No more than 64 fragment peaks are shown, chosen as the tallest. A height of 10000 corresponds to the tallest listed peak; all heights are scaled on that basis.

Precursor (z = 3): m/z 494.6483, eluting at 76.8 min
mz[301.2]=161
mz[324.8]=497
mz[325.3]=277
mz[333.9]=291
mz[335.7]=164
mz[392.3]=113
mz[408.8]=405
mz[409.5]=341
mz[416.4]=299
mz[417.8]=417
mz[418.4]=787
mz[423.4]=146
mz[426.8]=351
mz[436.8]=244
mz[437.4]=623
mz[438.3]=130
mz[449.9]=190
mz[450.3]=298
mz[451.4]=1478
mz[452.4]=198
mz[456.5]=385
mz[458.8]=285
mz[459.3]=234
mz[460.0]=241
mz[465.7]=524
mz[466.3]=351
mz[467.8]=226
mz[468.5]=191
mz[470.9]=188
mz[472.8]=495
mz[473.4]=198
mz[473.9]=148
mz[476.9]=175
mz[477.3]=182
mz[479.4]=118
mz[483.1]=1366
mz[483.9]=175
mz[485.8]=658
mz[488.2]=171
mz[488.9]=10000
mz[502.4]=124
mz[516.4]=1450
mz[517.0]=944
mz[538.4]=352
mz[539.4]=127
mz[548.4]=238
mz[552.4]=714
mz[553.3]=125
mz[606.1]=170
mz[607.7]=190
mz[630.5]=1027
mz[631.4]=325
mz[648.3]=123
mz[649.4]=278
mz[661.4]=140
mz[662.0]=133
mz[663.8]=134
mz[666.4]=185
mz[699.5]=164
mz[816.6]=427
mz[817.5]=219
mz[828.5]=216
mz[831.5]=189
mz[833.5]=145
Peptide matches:
* [TMTpro]-VIIWNTK[TMTpro] | very strong
Molecular formula: C58[13C]14H118N12[15N]4O16
Calculated monoisotopic mass: 1480.9263 Da
Matched intensity: 58%
Bond coverage: 5 of 6
Source protein: Myoferlin (MYOF, Q9NZM1)
Protein's organism: Homo sapiens
Residues the ladder does not order: V1-I2
Peak identities:
b4^2 408.8
y4^2 426.8
y1 451.4
y1 13C 452.4
y5^2 483.1
precursor-H2O^3 488.9
b6^2 516.4
y2 552.4
y2 13C 553.3
b3 630.5
b3 13C 631.4
y3-NH3 649.4
b4 816.6
b4 13C 817.5

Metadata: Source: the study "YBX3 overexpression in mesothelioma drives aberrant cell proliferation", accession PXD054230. Derived from Homo sapiens. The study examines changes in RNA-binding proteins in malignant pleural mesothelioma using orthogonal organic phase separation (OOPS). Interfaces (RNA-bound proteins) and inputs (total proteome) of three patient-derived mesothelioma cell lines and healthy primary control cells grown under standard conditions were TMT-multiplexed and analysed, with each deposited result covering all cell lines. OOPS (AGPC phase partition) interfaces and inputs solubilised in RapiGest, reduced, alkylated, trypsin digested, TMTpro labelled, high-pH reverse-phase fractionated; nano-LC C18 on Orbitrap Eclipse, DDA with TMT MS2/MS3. Sample conditions: material: cultured cells; mixed conditions: mesothelioma patient-derived cell lines 7T, 8T, 13T and healthy primary control cells. The proteins were cleaved with trypsin. Dissociation method: CID. Fragment tolerance: 0.5 m/z.